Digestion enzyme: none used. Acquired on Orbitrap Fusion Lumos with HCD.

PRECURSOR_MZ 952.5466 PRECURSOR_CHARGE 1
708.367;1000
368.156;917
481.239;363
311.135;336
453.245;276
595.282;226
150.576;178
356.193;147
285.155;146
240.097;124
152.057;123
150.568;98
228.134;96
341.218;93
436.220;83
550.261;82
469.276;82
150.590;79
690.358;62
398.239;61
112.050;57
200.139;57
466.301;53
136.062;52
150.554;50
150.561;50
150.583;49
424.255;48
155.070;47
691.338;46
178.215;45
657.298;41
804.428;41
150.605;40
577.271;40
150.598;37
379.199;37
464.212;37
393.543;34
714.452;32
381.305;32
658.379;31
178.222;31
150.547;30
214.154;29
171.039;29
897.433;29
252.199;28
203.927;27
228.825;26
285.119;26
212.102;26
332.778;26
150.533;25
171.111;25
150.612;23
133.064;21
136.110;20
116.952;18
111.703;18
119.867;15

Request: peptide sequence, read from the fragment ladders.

The precursor at m/z 952.5466, charge 1+, has a neutral mass of 951.539 Da.

The b series goes from the N-terminus, and its starting value is a proton (1.007):
b? 240.097: +239.090 = unidentified residues
b? 311.135: +71.038 = A
b? 368.156: +57.021 = G
b? 481.239: +113.083 = L/I
b? 595.282: +114.043 = N
b? 708.367: +113.085 = L/I
How far from the last b ion to MH+ minus water? 226.17 = a gap consistent with L/I + L/I

Reading, N- to C-terminus: [gap 239.090]AGLNL[gap 226.17] (unresolved stretches are given as masses). I and L are not distinguished.

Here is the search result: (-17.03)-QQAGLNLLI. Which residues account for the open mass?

239.090 = (-17.03)-QQ (calculated 239.091)
226.17 = LI (calculated 226.168)
Peptide mass: 951.539 Da (calculated).

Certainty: 99%
Labelled peaks: 171.111 -> int(GL) | 200.139 -> int(LN-CO) | 212.102 -> a2 | 228.134 -> int(LN) | 240.097 -> b2 | 285.155 -> int(GLN) | 311.135 -> b3 | 341.218 -> int(LNL) | 356.193 -> int(AGLN) | 368.156 -> b4 | 398.239 -> int(GLNL) | 453.245 -> a5 | 464.212 -> b5-NH3 | 481.239 -> b5 | 577.271 -> b6-H2O | 595.282 -> b6 | 690.358 -> b7-H2O | 691.338 -> b7-NH3 | 708.367 -> b7 | 804.428 -> b8-NH3